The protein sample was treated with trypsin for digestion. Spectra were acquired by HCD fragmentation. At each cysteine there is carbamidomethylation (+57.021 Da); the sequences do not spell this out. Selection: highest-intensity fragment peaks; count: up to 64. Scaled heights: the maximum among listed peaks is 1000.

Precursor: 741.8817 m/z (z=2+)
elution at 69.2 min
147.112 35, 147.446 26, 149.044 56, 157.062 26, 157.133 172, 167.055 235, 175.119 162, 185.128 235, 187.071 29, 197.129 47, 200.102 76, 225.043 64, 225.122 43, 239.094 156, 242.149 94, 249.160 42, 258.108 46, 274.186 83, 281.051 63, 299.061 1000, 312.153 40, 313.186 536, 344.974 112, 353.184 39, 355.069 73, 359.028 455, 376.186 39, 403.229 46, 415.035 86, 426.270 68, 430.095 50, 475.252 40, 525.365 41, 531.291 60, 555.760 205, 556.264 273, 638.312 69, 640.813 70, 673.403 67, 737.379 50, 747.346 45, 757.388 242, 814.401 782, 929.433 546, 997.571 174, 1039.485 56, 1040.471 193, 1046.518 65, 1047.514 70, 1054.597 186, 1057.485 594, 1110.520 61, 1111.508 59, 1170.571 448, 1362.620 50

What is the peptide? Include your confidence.
LAQLQDGPEQEVR
Confidence: 99%

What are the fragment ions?
175.119: y1, 274.186: y2, 403.229: y3, 531.291: y4, 757.388: y6, 814.401: y7, 929.433: y8, 1057.485: y9, 1170.571: y10, 185.128: b2, 313.186: b3, 426.270: b4, 1039.485: y9-H2O, 1040.471: y9-NH3, 640.813: y11-H2O²⁺, 157.133: a2, 200.102: int AQ, 258.108: int EQ
Probable co-eluting peptide: LAGEPM[+15.9949]EVYVNDK, 2+, precursor 740.85. Ions: 147.112: y1, 242.149: b3, 475.252: y4, 638.312: y5, 737.379: y6